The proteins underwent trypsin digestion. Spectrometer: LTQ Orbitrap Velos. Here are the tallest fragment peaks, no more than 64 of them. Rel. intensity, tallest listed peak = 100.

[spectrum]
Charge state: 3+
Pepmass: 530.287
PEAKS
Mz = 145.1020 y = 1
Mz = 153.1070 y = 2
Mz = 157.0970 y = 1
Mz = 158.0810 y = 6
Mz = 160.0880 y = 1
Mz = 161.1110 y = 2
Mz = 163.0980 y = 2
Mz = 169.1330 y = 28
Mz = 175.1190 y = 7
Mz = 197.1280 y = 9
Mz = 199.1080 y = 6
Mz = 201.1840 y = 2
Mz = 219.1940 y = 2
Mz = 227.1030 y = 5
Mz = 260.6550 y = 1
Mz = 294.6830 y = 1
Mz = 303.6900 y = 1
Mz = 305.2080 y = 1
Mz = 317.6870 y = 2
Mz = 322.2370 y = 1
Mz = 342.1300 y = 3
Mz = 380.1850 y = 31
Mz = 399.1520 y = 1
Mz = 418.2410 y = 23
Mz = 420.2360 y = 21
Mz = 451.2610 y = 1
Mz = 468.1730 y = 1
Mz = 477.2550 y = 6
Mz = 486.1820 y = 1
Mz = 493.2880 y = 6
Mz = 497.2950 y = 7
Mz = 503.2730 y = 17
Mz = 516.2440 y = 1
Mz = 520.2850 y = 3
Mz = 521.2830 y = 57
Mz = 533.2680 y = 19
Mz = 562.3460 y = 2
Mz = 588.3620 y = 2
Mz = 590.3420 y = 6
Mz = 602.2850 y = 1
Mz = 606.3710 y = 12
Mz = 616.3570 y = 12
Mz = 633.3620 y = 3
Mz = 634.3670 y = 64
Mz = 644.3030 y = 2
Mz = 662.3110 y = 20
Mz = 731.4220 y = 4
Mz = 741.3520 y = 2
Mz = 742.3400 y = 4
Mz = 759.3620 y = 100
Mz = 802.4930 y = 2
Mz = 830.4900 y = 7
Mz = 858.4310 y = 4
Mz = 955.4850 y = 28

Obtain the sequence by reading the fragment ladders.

Since the precursor at m/z 530.287 has charge 3+, its neutral mass is 1587.839 Da.

y series, reading in from the C-terminus, initial value water plus a proton (19.018):
y1 175.1190: +156.1012 = R
y 418.2410: +243.1220 = a gap that fits R + S (order open)
y 533.2680: +115.0270 = D
y 662.3110: +129.0430 = E
y 759.3620: +97.0510 = P
y 858.4310: +99.0690 = V
y 955.4850: +97.0540 = P
Subtract the last y ion from the whole peptide (MH+): 633.36 = an unresolved gap

b ions read from the N-terminal end; the starting point is a proton (1.007):
b1 420.2360: +419.2287 = D with the terminal +304.21
b2 521.2830: +101.0470 = T
b3 634.3670: +113.0840 = L/I
b4 731.4220: +97.0550 = P
b5 830.4900: +99.0680 = V

Together the steps give [iTRAQ8plex]-DTLPVPED{243.1220}R, with each open stretch written as its mass. Leu and Ile weigh the same, so both are written L.

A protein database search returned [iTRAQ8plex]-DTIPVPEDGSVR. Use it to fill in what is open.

The gap of 243.1220 is GSV, calculated 243.122.
The peptide's calculated mass is 1587.841 Da.

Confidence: 0.99
Explained peaks:
169.13,internal-PV-28
175.12,y1
197.13,internal-PV
199.11,internal-PE-28
227.10,internal-PE
342.13,internal-PED
380.19,y7^2+
399.15,internal-PEDG
418.24,y4
420.24,b1
486.18,internal-PEDGS
493.29,a2
503.27,b2-18
516.24,y5-17
521.28,b2
533.27,y5
606.37,a3
616.36,b3-18
634.37,b3
644.30,y6-18
662.31,y6
731.42,b4
741.35,y7-18
742.34,y7-17
759.36,y7
802.49,a5
830.49,b5
858.43,y8
955.49,y9